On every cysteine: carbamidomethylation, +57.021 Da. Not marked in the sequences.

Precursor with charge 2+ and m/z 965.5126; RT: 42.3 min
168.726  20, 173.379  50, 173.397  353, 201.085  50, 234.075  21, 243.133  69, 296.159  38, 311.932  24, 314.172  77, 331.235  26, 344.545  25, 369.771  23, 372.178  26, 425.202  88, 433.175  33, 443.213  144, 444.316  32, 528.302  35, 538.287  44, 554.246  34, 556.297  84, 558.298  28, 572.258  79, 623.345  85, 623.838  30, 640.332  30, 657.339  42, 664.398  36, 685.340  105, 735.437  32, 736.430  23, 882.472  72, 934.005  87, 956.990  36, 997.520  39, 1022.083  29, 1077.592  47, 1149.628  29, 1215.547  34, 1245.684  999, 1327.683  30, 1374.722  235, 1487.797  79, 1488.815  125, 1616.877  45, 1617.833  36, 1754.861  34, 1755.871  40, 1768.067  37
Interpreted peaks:
- b2, 201.085
- internal LE, 243.133
- b3-H2O, 296.159
- b3, 314.172
- y3, 331.235
- internal ELE, 372.178
- b4-H2O, 425.202
- b4, 443.213
- y4, 444.316
- a5, 528.302
- b5-H2O, 538.287
- b5, 556.297
- y12(2+), 623.345
- y6, 664.398
- b6, 685.340
- y7, 735.437
- parent-NH3(2+), 956.990
- y10, 1077.592
- y12, 1245.684
- y13, 1374.722
- y14, 1487.797
Sequence: Q(+0.98)ALELEPANEVAGYLLAK
How sure: 0.99
PTMs: deamidation on Q1; Molecular formula: C87H140N20O29; Precursor error: +0.6 ppm; Protein: Thioredoxin (trxA1, A0A0D8FWZ9); Position in protein: 127-144; Protein's organism: Ferrimicrobium acidiphilum; Measured neutral mass: 1929.011 Da

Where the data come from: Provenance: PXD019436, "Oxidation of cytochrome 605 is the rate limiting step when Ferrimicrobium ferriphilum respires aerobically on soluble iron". Species: Ferrimicrobium acidiphilum DSM 19497. Sample conditions: run type: fraction series; strain: DSM 19497; material: cells; fraction: basic reverse phase fraction 10. Cleavage enzyme: trypsin. The fragmentation method was HCD, and the measurements were made on Orbitrap Fusion.